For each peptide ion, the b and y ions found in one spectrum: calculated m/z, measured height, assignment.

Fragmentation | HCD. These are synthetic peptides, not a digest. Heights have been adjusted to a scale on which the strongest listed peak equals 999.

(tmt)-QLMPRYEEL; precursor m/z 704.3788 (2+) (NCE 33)
132.102 : 70 <y1>
261.145 : 30 <y2>
358.229 : 440 <b1>
390.187 : 10 <y3>
428.257 : 300 <b5(2+)>
471.313 : 350 <b2>
509.789 : 50 <b6(2+)>
574.310 : 999 <b7(2+)>
602.353 : 699 <b3>
699.406 : 10 <b4>
709.352 : 10 <y5>
806.404 : 190 <y6>
937.445 : 130 <y7>
1050.529 : 220 <y8>

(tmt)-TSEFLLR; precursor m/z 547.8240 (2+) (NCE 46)
175.119 : 779 <y1>
288.203 : 70 <y2>
331.218 : 120 <b1>
401.287 : 30 <y3>
418.250 : 160 <b2>
547.292 : 999 <b3>
677.398 : 30 <y5>
694.361 : 460 <b4>
764.430 : 60 <y6>
807.445 : 70 <b5>

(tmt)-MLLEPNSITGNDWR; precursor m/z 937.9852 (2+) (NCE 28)
175.119 : 67 <y1>
361.198 : 999 <y2>
474.295 : 222 <b2>
587.379 : 211 <b3>
716.421 : 611 <b4>
748.337 : 55 <y6>
813.474 : 22 <b5>
927.517 : 44 <b6>
948.453 : 22 <y8>
1014.549 : 44 <b7>
1127.633 : 55 <b8>
1159.549 : 477 <y10>
1228.681 : 44 <b9>
1288.592 : 133 <y11>
1399.745 : 22 <b11>
1401.676 : 122 <y12>
1514.760 : 422 <y13>

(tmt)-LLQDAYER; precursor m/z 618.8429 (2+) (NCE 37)
175.119 : 859 <y1>
304.162 : 70 <y2>
343.254 : 480 <b1>
456.338 : 280 <b2>
467.225 : 50 <y3>
538.262 : 949 <y4>
584.397 : 140 <b3>
653.289 : 80 <y5>
699.424 : 999 <b4>
770.461 : 460 <b5>
781.348 : 130 <y6>
894.432 : 270 <y7>
933.524 : 170 <b6>
1062.567 : 160 <b7>

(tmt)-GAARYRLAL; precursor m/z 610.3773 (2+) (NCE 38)
132.102 : 90 <y1>
203.139 : 160 <y2>
287.192 : 190 <b1>
293.187 : 120 <b4(2+)>
316.223 : 30 <y3>
358.229 : 210 <b2>
429.266 : 200 <b3>
431.767 : 999 <y7(2+)>
452.769 : 929 <b6(2+)>
467.285 : 80 <y8(2+)>
472.324 : 160 <y4>
509.311 : 300 <b7(2+)>
544.830 : 969 <b8(2+)>
585.367 : 200 <b4>
635.388 : 340 <y5>
748.430 : 110 <b5>
791.489 : 60 <y6>
862.526 : 110 <y7>

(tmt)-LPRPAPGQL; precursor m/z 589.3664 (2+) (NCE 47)
132.102 : 80 <y1>
260.160 : 90 <y2>
317.182 : 70 <y3>
343.254 : 999 <b1>
347.234 : 40 <b4(2+)>
382.753 : 70 <b5(2+)>
414.235 : 589 <y4>
431.279 : 20 <b6(2+)>
459.790 : 60 <b7(2+)>
485.272 : 60 <y5>
523.819 : 20 <b8(2+)>
582.325 : 160 <y6>
596.408 : 40 <b3>
693.461 : 20 <b4>
738.426 : 20 <y7>
764.498 : 10 <b5>
835.478 : 350 <y8>
918.572 : 20 <b7>

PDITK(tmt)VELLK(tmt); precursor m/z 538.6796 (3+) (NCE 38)
213.087 : 999 <b2>
326.171 : 190 <b3>
376.276 : 500 <y1>
392.742 : 450 <b5(2+)>
427.219 : 50 <b4>
442.276 : 90 <b6(2+)>
489.360 : 500 <y2>
506.797 : 60 <b7(2+)>
563.339 : 20 <b8(2+)>
594.410 : 270 <y6(2+)>
602.444 : 509 <y3>
644.934 : 430 <y7(2+)>
701.476 : 240 <y8(2+)>
731.486 : 390 <y4>
758.989 : 240 <y9(2+)>
784.477 : 30 <b5>
830.555 : 180 <y5>
883.545 : 10 <b6>
1012.588 : 10 <b7>

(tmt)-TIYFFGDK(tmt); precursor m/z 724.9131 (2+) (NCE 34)
331.218 : 589 <b1>
376.276 : 999 <y1>
444.302 : 579 <b2>
491.303 : 80 <y2>
548.324 : 340 <y3>
607.365 : 420 <b3>
695.393 : 410 <y4>
754.434 : 310 <b4>
842.461 : 290 <y5>
901.502 : 110 <b5>
958.524 : 40 <b6>
1005.524 : 300 <y6>
1073.551 : 230 <b7>
1118.608 : 120 <y7>

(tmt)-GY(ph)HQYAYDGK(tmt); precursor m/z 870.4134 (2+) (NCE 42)
287.192 : 230 <b1>
376.276 : 220 <y1>
433.297 : 999 <y2>
530.221 : 270 <b2>
548.324 : 150 <y3>
667.280 : 300 <b3>
711.387 : 190 <y4>
782.425 : 200 <y5>
795.339 : 310 <b4>
945.488 : 190 <y6>
958.402 : 210 <b5>
1029.439 : 80 <b6>
1073.547 : 70 <y7>

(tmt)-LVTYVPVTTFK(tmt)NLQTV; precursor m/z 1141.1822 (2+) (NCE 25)
442.323 : 143 <b2>
706.434 : 285 <b4>
805.502 : 999 <b5>
968.090 : 143 <b13(2+)>
1032.119 : 285 <b14(2+)>
1082.643 : 143 <b15(2+)>
1476.862 : 428 <y11>